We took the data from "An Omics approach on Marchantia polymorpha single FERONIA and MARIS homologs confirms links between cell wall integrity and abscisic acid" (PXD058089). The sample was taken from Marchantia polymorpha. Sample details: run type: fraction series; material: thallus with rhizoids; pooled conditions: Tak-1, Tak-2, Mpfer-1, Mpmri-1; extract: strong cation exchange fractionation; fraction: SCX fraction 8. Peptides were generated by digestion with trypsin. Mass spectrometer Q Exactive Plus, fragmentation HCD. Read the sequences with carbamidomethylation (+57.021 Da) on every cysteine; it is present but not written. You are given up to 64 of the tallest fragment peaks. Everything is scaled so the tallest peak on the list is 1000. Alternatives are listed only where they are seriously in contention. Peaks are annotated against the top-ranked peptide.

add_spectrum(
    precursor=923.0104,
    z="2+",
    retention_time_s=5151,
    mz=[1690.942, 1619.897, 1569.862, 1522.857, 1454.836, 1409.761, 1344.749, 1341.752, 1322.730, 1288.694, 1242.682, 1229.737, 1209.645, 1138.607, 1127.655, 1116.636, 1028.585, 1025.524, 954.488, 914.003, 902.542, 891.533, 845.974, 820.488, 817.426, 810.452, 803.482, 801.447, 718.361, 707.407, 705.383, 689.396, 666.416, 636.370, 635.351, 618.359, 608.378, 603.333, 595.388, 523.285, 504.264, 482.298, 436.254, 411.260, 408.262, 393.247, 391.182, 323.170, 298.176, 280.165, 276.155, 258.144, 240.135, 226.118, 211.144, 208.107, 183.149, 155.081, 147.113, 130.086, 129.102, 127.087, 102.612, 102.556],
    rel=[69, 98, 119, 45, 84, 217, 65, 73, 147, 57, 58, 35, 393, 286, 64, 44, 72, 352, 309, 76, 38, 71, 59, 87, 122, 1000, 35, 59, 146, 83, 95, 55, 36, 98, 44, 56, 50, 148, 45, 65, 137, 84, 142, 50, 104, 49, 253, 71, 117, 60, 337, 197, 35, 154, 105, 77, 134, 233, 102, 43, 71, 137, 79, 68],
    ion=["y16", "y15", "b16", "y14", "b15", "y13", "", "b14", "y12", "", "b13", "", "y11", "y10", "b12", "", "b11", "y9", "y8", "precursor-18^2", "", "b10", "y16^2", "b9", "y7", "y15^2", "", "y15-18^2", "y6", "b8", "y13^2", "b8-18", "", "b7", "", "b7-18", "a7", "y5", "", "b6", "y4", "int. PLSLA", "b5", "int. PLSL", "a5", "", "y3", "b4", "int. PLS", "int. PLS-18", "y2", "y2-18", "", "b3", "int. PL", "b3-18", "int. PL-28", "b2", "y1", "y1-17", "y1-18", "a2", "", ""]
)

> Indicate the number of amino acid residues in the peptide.
A total of 18 residues.

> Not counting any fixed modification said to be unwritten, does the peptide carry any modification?
No, there is none to report.

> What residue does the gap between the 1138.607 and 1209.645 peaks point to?
The observed gap, 71.038, agrees with the residue mass of alanine (A), 71.037.

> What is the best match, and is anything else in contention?
GPAPLSLALAHVDVIDEK
ID confidence: 99%
Alternatives: none in contention

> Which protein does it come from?
plastoquinol--plastocyanin reductase (AXG93_3384s1660, A0A176WH77), residues 191 to 208.

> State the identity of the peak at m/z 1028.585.
The peak at m/z 1028.585 belongs to b11, i.e. the first 11 residues (GPAPLSLALAH), charge 1+.

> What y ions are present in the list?
y1, y2, y3, y4, y5, y6, y7, y8, y9, y10, y11, y12, y13, y14, y15 and y16.

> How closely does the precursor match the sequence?
The theoretical m/z is 923.0095, which gives an error of +1.0 ppm.